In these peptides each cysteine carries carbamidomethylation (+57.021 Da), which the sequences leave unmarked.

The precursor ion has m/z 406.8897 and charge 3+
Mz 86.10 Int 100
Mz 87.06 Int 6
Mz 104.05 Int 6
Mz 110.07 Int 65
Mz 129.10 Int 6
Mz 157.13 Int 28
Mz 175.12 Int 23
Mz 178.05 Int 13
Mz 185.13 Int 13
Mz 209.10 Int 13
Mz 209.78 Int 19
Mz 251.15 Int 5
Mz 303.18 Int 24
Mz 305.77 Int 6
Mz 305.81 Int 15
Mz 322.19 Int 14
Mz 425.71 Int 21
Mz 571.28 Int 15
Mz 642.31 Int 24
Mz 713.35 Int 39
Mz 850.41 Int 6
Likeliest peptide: LAALHAAHQMR [firm]
Precursor error: +1.7 ppm
Explained intensity: 81%
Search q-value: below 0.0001
Protein match: Acetyl-coA carboxylase (BN1205_071180, V4YZX5)
Location: 3313-3323
Protein's organism: Toxoplasma gondii
Observed mass: 1217.647 Da
Ions assigned: 86.10 L/I immonium | 110.07 H immonium | 713.35 y6 | 157.13 a2 | 642.31 y5 | 175.12 y1 | 425.71 y7++ | 571.28 y4 | 322.19 int ALH | 209.10 int HA | 185.13 b2 | 850.41 y7 | 104.05 M immonium | 251.15 int LH

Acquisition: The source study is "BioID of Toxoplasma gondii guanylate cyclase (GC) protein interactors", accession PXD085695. The sample was sourced from Toxoplasma gondii RH. The digest was prepared with trypsin. Data were collected on Q Exactive.